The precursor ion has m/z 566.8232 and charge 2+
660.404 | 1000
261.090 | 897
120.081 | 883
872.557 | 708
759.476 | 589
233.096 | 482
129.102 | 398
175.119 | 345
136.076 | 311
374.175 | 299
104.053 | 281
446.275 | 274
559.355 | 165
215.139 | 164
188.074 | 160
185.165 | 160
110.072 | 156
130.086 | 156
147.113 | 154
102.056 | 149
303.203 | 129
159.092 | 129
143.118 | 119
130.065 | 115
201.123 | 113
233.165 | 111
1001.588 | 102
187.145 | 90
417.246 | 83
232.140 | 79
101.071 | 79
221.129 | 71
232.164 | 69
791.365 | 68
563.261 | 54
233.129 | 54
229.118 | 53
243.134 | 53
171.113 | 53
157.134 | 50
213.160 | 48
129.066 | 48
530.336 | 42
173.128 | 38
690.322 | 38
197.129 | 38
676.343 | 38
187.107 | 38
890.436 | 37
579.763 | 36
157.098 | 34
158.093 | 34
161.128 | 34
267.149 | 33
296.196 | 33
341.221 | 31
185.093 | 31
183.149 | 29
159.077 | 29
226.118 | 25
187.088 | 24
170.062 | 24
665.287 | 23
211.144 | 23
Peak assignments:
| m/z | ion |
|---|---|
| 175.119 | y1 |
| 446.275 | y4 |
| 559.355 | y5 |
| 660.404 | y6 |
| 759.476 | y7 |
| 872.557 | y8 |
| 261.090 | b2 |
| 374.175 | b3 |
| 158.093 | y1-NH3 |
| 233.096 | a2 |
| 143.118 | LG-CO internal |
| 171.113 | LG internal |
| 173.128 | VT-CO internal |
| 185.165 | LV-CO internal |
| 187.145 | TL-CO internal |
| 197.129 | TL-H2O internal |
| 201.123 | VT internal |
| 213.160 | LV internal |
| 215.139 | TL internal |
| 243.134 | EL internal |
| 102.056 | imm E |
| 104.053 | imm M |
Sequences that fit:
  MELVTLGITR | 99%
Molecular formula: C49H89N13O15S
Calculated monoisotopic mass: 1131.6322 Da
Intensity explained: 60%

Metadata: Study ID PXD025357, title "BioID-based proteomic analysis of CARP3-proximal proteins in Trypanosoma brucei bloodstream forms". Species of origin: Trypanosoma brucei. The sample: material: cells; time: bloodstream form. Enzymatic digestion was performed using trypsin. Mass spectrometer: Q Exactive. Multiply charged fragments may be listed at their singly charged m/z, since the data were charge-deconvoluted.